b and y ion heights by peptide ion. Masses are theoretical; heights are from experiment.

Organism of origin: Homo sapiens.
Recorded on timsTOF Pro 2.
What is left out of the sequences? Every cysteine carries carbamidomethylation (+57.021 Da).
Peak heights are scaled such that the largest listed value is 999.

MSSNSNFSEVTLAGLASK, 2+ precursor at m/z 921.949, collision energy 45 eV
305.1819 248 y3
420.1548 401 b4
475.2875 303 y5
546.3246 538 y6
621.2297 397 b6
659.4086 235 y7
760.4564 999 y8
768.2981 307 b7
859.5247 427 y9
988.5673 239 y10
1075.5994 312 y11
1184.4888 213 b11
1222.6677 230 y12
1297.5729 107 b12
1624.8177 111 y16

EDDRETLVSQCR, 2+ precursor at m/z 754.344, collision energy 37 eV
463.2082 610 y3
516.2049 751 b4
550.2402 796 y4
645.2474 378 b5
649.3086 999 y5
746.2952 581 b6
762.3927 638 y6
859.3792 536 b7
863.4404 451 y7
958.4476 469 b8
992.4830 271 y8
1045.4796 469 b9
1173.5382 457 b10

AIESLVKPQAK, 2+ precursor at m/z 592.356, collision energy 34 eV
401.2031 999 b4
571.3562 529 y5
670.4246 865 y6
870.5407 373 y8
999.5833 813 y9

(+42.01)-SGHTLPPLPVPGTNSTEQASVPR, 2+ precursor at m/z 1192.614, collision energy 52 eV
272.1717 990 y2
425.1779 828 b4
538.2620 999 b5
786.4105 702 y7
845.4516 936 b8
1041.5728 387 b10
1343.6550 810 y13
1539.7761 486 y15

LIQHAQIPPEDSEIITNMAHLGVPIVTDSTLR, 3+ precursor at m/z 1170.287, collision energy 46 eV
563.3300 999 b5
691.3886 488 b6
791.4258 523 y7
804.4727 349 b7
1001.5626 755 y9
1016.0144 70 b18++
1100.6310 372 y10
1176.6045 372 b21++
1205.1152 192 b22++
1270.7366 418 y12
1353.1943 354 y25++